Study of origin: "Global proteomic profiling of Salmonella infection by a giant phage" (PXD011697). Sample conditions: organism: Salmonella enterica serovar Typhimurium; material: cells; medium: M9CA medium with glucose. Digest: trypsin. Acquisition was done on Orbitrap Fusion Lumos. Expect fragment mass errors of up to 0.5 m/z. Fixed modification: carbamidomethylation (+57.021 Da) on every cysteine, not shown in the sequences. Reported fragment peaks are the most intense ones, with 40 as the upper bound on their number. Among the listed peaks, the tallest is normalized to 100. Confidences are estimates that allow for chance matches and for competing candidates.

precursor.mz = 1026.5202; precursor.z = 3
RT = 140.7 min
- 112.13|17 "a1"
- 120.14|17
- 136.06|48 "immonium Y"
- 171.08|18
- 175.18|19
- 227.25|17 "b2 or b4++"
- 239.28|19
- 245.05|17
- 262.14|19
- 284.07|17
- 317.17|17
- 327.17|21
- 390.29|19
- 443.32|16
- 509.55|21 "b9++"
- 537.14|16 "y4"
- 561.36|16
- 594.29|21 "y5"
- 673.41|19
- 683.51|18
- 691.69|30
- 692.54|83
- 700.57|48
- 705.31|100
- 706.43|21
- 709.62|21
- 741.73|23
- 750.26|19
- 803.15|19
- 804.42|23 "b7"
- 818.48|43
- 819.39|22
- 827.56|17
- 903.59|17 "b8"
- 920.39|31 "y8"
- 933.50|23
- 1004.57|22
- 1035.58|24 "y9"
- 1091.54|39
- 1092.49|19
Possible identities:
#1 (+26)-ISLIHVDVNYSDLYTGLIDVNLGDM(ox)QK - 35%
Observed mass: 3076.539 Da